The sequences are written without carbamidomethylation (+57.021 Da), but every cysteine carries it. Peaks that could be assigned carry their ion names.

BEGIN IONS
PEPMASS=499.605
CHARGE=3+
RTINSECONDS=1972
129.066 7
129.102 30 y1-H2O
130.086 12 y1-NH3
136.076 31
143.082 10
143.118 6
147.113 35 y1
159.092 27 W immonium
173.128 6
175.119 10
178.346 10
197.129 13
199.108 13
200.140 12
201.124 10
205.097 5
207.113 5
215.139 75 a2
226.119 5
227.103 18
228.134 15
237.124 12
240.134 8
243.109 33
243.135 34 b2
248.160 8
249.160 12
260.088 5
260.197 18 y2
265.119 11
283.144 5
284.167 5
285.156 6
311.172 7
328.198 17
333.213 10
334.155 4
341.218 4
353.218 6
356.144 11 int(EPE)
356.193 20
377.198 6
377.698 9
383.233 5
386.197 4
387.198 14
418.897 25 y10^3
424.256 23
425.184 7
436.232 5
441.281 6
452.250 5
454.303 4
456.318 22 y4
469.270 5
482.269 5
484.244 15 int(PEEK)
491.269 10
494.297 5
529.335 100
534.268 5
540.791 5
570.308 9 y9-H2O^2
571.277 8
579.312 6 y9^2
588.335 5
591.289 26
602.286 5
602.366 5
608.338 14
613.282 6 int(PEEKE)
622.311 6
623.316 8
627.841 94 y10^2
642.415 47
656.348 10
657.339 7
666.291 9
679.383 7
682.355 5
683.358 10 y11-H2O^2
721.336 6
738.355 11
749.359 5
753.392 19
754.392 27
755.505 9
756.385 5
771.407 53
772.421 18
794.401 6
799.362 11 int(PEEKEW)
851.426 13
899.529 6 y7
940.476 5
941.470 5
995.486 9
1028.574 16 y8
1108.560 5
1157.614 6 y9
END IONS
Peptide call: LEPEEKEWPVLK
Probability correct: 0.99
PTMs: none; Chemical formula: C70H109N15O21; Share of listed intensity explained: 34%; Backbone bonds with an ion: 7 of 11; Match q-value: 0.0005; Precursor neutral mass: 1495.793 Da; Stretches of unproven order: L1-E2, K6-W8, P9-V10
Likely co-fragmented peptide: AGNLIPVSVK, 2+, precursor 499.31. Ions: 129.07 (b2), 243.11 (b3), 333.21 (y3), 356.19 (b4), 529.34 (y5), 642.42 (y6), 755.51 (y7)

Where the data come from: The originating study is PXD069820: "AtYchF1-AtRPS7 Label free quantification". The sample analysed here came from Arabidopsis thaliana. Experimental condition: material: whole seedlings; time: 11 days old. Protease used: trypsin. Precursors were fragmented using HCD; instrument: Orbitrap Fusion Lumos.